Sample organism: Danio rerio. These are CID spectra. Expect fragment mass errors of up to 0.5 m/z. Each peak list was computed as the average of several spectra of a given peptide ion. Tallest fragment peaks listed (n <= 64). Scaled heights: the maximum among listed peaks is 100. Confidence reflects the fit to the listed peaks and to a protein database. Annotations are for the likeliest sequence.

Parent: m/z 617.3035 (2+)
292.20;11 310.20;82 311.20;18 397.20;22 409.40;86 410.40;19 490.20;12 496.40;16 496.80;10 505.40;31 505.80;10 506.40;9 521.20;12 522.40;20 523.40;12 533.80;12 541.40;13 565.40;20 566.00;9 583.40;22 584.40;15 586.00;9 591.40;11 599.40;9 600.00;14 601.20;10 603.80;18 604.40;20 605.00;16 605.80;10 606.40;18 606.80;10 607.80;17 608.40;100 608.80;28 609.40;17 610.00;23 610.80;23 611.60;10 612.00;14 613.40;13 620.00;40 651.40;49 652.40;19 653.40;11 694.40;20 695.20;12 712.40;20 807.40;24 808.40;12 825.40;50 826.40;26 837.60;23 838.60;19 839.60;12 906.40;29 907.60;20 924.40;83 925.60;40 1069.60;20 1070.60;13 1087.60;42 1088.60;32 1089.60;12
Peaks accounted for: 310.20 y2, 409.40 y3, 522.40 y4, 651.40 y5, 837.60 y7, 397.20 b4, 583.40 b6, 712.40 b7, 825.40 b8, 924.40 b9, 1087.60 b10, 292.20 y2-H2O, 694.40 b7-H2O, 807.40 b8-H2O, 906.40 b9-H2O, 1069.60 b10-H2O, 505.40 y9^2 or y4-NH3, 608.40 p-H2O^2, 410.40 y3+i, 652.40 y5+i, 826.40 b8+i, 907.60 b9-H2O+i, 925.60 b9+i, 1070.60 b10-H2O+i, 1088.60 b10+i
Best match: Q[Gln->pyro-Glu]IGDGEEIVYK
Probability correct: 99%
Runners-up: n/a
Share of listed intensity explained: 61%
Residues whose order the peaks leave open: Q1-D4, G5-E6